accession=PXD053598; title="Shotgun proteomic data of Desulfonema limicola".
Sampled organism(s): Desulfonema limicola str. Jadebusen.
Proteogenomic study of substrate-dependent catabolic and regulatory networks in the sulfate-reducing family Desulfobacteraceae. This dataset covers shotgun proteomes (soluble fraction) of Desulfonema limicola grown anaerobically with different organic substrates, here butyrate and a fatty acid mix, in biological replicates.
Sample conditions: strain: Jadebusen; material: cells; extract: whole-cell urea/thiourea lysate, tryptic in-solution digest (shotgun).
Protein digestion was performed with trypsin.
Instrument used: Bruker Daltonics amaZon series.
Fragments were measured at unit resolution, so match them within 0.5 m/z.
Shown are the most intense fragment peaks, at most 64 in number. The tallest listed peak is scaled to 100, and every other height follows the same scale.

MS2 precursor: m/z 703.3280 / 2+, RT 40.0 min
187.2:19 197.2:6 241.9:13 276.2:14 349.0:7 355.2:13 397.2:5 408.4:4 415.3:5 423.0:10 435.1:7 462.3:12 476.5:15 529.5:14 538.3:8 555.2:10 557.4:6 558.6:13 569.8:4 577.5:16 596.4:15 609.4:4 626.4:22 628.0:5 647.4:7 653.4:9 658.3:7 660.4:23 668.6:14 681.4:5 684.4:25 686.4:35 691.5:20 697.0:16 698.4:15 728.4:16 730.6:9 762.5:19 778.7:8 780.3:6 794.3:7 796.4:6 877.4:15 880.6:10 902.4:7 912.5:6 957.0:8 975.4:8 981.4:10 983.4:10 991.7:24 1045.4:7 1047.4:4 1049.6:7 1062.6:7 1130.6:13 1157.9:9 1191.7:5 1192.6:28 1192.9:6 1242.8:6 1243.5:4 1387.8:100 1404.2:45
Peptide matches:
#1 LTEANDANTSLEK | 0.99
Calculated monoisotopic mass: 1404.6733 Da
Share of listed intensity explained: 31%
Backbone bonds with an ion: 9 of 12
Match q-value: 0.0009
Precursor neutral mass: 1404.641 Da
Fragment ions: y2+ 276.2 | y4+ 476.5 | y5+ 577.5 | y6+ 691.5 | y7+ 762.5 | y8+ 877.4 | y9+ 991.7 | y10+ 1062.6 | y11+ 1191.7 | y11++ 596.4 | b4+ 415.3 | b5+ 529.5 | b11+ 1130.6 | b2-H2O+ 197.2 | b4-H2O+ 397.2 | b6-H2O+ 626.4 | b7-NH3+ 698.4 | b9-H2O+ 912.5 | b12-NH3+ 1242.8 | a2+ 187.2